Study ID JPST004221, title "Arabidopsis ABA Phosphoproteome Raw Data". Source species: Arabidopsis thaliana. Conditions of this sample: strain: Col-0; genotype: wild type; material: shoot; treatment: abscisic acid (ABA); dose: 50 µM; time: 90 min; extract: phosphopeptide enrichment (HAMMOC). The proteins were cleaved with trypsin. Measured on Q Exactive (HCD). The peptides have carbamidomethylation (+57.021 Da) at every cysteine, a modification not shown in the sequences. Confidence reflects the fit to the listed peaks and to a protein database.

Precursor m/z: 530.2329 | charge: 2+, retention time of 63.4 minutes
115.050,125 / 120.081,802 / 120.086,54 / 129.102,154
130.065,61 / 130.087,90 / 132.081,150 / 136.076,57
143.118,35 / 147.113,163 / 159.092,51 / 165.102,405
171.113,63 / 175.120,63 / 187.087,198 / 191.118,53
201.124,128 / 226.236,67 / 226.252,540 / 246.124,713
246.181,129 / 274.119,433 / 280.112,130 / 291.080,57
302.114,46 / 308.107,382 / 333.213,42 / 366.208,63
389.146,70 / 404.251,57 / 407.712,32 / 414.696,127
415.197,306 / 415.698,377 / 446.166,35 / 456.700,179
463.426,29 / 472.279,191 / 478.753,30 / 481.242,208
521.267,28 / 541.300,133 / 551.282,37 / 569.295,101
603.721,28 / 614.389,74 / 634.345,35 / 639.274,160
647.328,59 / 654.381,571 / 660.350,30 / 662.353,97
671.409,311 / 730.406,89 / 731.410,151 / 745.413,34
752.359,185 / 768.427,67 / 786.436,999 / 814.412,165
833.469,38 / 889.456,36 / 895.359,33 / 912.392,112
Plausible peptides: {"FCIS[Phospho]PEVK": "very strong, 99%"}
Chemical formula: C44H71N10O16PS
Intensity explained: 36%
Backbone bonds with an ion: 6 of 7
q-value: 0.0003
Fragment annotation: 120.081 [Imm-F]; 129.102 [y1-18]; 130.087 [y1-17]; 147.113 [y1]; 246.181 [y2]; 280.112 [a2]; 308.107 [b2]; 407.712 [y7-98^2]; 456.700 [y7^2]; 472.279 [y4]; 481.242 [parent-98^2]; 541.300 [y5-98]; 639.274 [y5]; 654.381 [y6-98]; 752.359 [y6]; 814.412 [y7-98]; 912.392 [y7]